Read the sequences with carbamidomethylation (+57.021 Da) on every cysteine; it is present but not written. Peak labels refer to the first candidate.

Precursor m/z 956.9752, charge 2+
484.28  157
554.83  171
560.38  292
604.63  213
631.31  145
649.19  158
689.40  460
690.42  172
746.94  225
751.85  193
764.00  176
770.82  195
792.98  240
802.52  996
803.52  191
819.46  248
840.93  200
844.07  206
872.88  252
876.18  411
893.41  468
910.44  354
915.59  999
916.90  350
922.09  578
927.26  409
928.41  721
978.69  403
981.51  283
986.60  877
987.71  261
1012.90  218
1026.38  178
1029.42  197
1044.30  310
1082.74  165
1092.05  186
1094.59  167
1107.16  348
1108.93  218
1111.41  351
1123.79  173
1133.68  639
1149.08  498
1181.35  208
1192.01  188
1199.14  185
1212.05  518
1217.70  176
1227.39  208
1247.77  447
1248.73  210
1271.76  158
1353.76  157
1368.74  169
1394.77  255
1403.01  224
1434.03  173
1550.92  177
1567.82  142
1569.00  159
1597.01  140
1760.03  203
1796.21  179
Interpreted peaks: 560.38 y5; 689.40 y6; 690.42 y6 isotope; 802.52 y7; 803.52 y7 isotope; 910.44 b7-NH3; 915.59 y8; 927.26 b7; 981.51 b8-NH3; 986.60 y9; 987.71 y9 isotope; 1094.59 b9-NH3; 1133.68 y10; 1247.77 y11; 1248.73 y11 isotope; 1353.76 b11; 1394.77 y12; 1567.82 b13; 1569.00 b13 isotope
Possible peptides: {"[+26.0157]-QYNSFNFALLEDVQAK": "65%"}

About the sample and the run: Digestion enzyme: trypsin. Spectra from LTQ Orbitrap Velos. Fragment m/z values are accurate only to about 0.5.